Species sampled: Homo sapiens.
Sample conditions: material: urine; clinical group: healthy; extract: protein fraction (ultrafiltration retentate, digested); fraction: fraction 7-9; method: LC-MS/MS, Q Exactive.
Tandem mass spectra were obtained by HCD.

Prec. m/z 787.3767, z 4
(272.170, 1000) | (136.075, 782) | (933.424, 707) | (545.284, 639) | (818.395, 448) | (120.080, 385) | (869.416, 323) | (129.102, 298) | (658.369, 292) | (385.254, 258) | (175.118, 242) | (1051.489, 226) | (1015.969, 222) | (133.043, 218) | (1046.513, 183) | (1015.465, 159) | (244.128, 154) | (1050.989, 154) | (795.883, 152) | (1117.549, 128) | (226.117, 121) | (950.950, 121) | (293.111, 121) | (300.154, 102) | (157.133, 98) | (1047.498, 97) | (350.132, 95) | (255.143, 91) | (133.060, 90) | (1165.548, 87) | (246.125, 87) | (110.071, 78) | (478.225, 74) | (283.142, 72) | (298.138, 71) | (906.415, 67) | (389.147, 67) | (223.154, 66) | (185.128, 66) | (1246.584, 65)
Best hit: YADKPETTKEQLGEFYEALDC[Carbamidomethyl]LC[Carbamidomethyl]IPR
Certainty: very strong
Competing matches: none in contention
Elemental formula: C138H212N34O46S2; Share of listed intensity explained: 88%; Bonds covered: 15 of 25; Protein match: Alpha-1-acid glycoprotein 2 (ORM2, P19652); Position in protein: 145-170; Taxon: Homo sapiens; Order not shown by the fragments: Y1-D3, P5-T8, K9-E14
Fragment matches: 175.118 = y1, 272.170 = y2, 385.254 = y3, 545.284 = y4, 658.369 = y5, 818.395 = y6, 933.424 = y7, 1046.513 = y8, 1117.549 = y9, 1246.584 = y10, 350.132 = b3, 478.225 = b4, 906.415 = b8, 795.883 = b14^2+, 869.416 = b15^2+, 950.950 = b16^2+, 1015.465 = b17^2+, 1050.989 = b18^2+, 255.143 = y2-17, 157.133 = AL-28 internal, 185.128 = AL internal, 244.128 = DK internal, 293.111 = YE internal, 300.154 = LGE internal, 389.147 = LDC[Carbamidomethyl] internal, 120.080 = Imm-F, 133.043 = Imm-C(cam), 136.075 = Imm-Y, 1015.969 = b17^2+ isotope, 1051.489 = b18^2+ isotope